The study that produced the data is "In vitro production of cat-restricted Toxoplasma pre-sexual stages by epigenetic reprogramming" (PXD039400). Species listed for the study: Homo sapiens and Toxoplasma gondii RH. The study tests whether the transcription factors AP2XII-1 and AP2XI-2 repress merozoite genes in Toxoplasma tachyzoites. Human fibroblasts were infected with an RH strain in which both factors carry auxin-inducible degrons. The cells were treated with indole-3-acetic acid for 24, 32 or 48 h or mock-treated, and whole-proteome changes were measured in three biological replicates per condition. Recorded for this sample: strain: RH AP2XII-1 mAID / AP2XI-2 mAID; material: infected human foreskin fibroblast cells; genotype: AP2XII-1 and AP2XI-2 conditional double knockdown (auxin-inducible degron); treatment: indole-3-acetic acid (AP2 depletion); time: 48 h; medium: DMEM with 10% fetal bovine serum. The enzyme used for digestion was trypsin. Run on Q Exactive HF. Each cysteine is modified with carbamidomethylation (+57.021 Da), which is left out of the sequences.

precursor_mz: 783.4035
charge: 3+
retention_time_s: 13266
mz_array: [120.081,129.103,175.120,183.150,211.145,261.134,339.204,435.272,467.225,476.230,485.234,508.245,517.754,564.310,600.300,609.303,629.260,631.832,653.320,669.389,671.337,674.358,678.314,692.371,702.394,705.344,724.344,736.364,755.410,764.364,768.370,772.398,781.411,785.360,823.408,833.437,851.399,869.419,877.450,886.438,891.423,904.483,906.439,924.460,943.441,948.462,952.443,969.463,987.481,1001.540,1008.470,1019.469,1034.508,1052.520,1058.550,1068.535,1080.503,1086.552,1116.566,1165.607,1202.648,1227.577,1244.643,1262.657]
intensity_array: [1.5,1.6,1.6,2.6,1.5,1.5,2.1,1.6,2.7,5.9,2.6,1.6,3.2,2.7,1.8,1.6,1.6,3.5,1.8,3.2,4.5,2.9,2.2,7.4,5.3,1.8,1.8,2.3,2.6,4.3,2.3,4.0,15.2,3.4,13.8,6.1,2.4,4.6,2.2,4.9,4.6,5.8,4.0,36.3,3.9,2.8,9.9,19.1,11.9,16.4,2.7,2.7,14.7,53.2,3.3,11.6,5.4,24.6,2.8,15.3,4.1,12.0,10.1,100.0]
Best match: KLDDQANTTVPIQTMQEFLR (confidence 0.99)
Modified residues: none | Chemical formula: C101H166N28O34S | Theoretical neutral mass: 2347.1842 Da | Share of listed intensity explained: 71% | Bonds covered: 13 of 19 | Source protein: Dynein light intermediate chain (BN1205_004200, A0A125YHE0) | Position in protein: 513-532 | Species: Toxoplasma gondii | Order not fixed by the main ion series: K1-Q5, N7-T8, F18-L19
Peak identities: 120.081 -> imm(F) | 175.120 -> y1 | 183.150 -> internal-PI-CO | 211.145 -> internal-PI | 339.204 -> b3-H2O | 435.272 -> y3 | 485.234 -> b9-H2O^2 | 517.754 -> y8-H2O^2 | 564.310 -> y4 | 600.300 -> b5 | 631.832 -> y10^2 | 653.320 -> b6-H2O | 671.337 -> b6 | 674.358 -> y5-H2O | 692.371 -> y5 | 823.408 -> y6 | 886.438 -> b8 | 906.439 -> y7-H2O | 924.460 -> y7 | 948.462 -> b17-H2O^2 | 969.463 -> b9-H2O | 987.481 -> b9 | 1034.508 -> y8-H2O | 1052.520 -> y8 | 1058.550 -> a10 | 1068.535 -> b10-H2O | 1086.552 -> b10 | 1165.607 -> y9 | 1244.643 -> y10-H2O | 1262.657 -> y10